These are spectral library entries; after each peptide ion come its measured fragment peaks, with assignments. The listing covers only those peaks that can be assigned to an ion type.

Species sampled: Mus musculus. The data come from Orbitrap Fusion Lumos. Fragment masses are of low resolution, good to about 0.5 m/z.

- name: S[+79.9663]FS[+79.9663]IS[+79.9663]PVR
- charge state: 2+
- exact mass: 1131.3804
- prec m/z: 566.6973
n,peak_mz,relative abundance %,annotation
1,553.3,100,y5-H3PO4
2,371.1,97,y3
3,440.2,80,y4-H3PO4
4,720.3,40,y6-H3PO4
5,175.1,40,y1
6,538.2,32,y4
7,554.2,24,y5-H3PO4 isotope
8,384.1,19,b3-H3PO4
9,372.1,18,y3 isotope
10,217.1,14,b2-H3PO4
11,441.4,13,y4-H3PO4 isotope
12,315.2,13,b2
13,539.1,9,y4 isotope
14,297.2,7,b2-H2O
15,721.2,7,y6-H3PO4 isotope
16,274.1,7,y2
Confidence: 0.99

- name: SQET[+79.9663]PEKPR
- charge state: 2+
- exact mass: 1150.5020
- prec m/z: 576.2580
n,peak_mz,relative abundance %,annotation
1,626.3,100,y5
2,216.1,81,b2
3,838.4,77,y7-H3PO4
4,355.2,70,y6-H3PO4^2+
5,272.2,69,y2
6,527.2,52,precursor-H3PO4^2+
7,400.3,38,y3
8,627.2,36,y5 isotope
9,709.4,32,y6-H3PO4
10,839.4,25,y7-H3PO4 isotope
11,313.8,17,y5^2+
12,345.1,15,b3
13,199.0,12,b2-NH3
14,401.2,11,y3 isotope
15,198.2,9,b2-H2O
Confidence: 0.99